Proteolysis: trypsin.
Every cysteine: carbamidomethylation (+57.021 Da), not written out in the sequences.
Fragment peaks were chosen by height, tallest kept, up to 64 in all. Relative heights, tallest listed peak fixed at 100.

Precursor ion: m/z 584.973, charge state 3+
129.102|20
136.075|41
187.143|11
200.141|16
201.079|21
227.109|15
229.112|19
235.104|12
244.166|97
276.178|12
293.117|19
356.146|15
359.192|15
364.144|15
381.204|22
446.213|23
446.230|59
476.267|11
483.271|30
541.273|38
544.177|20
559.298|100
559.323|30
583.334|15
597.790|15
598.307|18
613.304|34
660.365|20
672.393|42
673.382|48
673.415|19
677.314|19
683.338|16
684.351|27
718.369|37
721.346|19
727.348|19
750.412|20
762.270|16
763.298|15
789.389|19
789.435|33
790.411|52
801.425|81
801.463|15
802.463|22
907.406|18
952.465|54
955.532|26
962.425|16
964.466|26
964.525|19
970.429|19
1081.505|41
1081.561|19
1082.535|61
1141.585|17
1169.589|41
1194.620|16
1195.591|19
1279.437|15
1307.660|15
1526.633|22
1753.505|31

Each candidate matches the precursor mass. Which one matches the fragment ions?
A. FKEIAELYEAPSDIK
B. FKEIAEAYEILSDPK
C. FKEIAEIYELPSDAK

Option B, FKEIAEAYEILSDPK. b and y ion matches: 3 for A, 11 for B and 1 for C.

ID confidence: 99%
Annotation:
y2 +PK: 244.166
y3 +D: 359.192
y4 +S: 446.230
y5 +L: 559.298
y6 +I: 672.393
y7 +E: 801.425
b6: 718.369
b8 +AY: 952.465
b9 +E: 1081.505
b9++: 541.273
b10 +I: 1194.620
y1-H2O: 129.102
Imm-Y: 136.075